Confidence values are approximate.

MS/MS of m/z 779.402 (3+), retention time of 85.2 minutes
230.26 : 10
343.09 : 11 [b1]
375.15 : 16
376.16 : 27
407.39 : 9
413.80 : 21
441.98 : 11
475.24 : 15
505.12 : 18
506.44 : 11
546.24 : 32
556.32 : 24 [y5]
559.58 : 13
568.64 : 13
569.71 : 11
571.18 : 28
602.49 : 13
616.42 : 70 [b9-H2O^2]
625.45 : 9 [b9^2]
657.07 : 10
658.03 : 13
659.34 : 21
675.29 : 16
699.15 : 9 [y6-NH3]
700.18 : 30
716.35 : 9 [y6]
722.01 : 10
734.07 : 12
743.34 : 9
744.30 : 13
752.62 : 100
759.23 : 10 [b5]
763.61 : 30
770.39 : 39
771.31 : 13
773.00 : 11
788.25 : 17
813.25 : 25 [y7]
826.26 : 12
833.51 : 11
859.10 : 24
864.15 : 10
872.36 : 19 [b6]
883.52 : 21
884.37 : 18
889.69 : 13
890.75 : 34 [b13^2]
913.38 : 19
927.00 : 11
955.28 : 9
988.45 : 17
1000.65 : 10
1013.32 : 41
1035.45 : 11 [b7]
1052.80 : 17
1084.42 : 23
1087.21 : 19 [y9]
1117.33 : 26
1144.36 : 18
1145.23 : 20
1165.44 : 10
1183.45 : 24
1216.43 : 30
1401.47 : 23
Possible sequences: {"(+229.16)-ITTDVLYTIC(+57.02)NPC(+57.02)GPVQR": 0.90}
PTMs: a TMT 6/10/11-plex tag on the N-terminus, carbamidomethylation on C10 and carbamidomethylation on C13
Elemental formula: C98[13C]4H167N26[15N]O31S2
Theoretical neutral mass: 2335.1867 Da
Share of listed intensity explained: 20%
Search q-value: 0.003
From protein: Heterogeneous nuclear ribonucleoprotein L (Hnrnpl, Q8R081)
Neutral mass: 2335.184 Da
Specificity: one end was not made by the enzyme
Residues whose order the peaks leave open: T2-V5, T8-I9, C10-N11, G14-R18

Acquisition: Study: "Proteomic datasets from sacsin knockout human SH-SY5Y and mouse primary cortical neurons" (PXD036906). Sample: Mus musculus. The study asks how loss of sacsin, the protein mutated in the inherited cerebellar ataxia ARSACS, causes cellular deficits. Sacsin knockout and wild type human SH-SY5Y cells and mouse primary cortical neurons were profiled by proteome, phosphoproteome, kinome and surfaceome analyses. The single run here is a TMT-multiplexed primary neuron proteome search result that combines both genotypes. Protease for the digest: trypsin. The fragmentation method was CID. Expect fragment mass errors of up to 0.5 m/z.